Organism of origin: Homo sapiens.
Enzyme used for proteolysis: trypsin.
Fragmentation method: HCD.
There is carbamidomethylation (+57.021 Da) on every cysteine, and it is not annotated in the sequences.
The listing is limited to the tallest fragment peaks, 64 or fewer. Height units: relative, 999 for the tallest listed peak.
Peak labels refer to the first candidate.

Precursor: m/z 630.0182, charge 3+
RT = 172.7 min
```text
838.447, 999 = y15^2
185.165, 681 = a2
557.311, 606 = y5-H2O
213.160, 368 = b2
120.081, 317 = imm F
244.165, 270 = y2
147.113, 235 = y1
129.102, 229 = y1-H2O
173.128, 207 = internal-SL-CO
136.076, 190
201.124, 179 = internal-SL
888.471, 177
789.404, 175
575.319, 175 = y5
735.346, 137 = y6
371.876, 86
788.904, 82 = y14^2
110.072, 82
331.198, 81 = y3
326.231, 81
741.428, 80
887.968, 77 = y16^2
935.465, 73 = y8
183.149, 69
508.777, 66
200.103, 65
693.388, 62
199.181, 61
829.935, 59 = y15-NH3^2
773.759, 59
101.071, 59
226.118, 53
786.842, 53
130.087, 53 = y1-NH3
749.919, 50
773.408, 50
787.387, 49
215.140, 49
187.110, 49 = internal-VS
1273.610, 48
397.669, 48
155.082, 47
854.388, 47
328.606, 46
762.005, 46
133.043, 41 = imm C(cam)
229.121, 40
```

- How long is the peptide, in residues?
  Residues: 17.

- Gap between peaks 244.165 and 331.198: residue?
  The observed gap, 87.033, agrees with the residue mass of serine (S), 87.032.

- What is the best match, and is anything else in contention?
  LVVSRLGLDSLCPFSPK (0.99)